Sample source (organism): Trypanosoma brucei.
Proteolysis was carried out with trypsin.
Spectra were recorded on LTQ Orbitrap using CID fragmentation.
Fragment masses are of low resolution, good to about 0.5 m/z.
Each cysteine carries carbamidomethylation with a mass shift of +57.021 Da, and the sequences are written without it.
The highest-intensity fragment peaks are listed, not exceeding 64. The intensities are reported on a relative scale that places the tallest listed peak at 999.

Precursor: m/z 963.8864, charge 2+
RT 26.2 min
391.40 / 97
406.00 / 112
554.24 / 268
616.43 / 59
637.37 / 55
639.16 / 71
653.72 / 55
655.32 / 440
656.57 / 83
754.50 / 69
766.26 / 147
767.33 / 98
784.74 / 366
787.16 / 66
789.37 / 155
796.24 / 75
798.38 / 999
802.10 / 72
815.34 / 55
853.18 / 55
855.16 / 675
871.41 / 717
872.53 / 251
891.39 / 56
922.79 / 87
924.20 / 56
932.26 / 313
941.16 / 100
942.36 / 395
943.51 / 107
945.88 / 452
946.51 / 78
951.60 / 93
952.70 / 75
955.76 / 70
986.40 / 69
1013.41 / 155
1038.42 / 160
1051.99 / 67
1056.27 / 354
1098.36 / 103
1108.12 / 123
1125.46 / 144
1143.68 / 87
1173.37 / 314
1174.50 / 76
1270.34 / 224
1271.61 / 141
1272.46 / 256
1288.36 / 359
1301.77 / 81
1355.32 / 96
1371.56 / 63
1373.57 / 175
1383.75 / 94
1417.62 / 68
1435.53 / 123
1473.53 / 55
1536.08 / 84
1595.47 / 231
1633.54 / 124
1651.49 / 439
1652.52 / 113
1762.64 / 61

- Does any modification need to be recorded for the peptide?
  Yes, namely oxidation on M5.

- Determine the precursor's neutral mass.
  Taking the proton mass 1.00728 off the m/z and then multiplying by 2 gives 1925.758 Da.

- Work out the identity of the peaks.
  391.40: y3
554.24: y4
637.37: y5-18
639.16: b5
655.32: y5
754.50: b6
766.26: y6-18
789.37: y13-18^2+
798.38: y13^2+
853.18: y7-18
855.16: y14^2+
871.41: y7
872.53: y7 M+1
924.20: y8-18
942.36: y8
943.51: y8 M+1
1013.41: y9
1038.42: b9-18
1056.27: b9
1125.46: b10-18
1173.37: y10
1174.50: y10 M+1
1270.34: y11-18
1272.46: b11
1288.36: y11
1355.32: b12-18
1373.57: b12
1417.62: y12-18
1435.53: y12
1595.47: y13
1633.54: b14-18
1651.49: b14
1652.52: b14 M+1

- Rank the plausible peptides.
  FAICM[+15.9949]DCAASETYDEK (confident)

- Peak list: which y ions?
  y3, y4, y5, y7, y8, y9, y10, y11, y12, y13 and y14.

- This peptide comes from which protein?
  phosphopyruvate hydratase (Tb10.70.4740, Q38BV6), residues 238 to 253.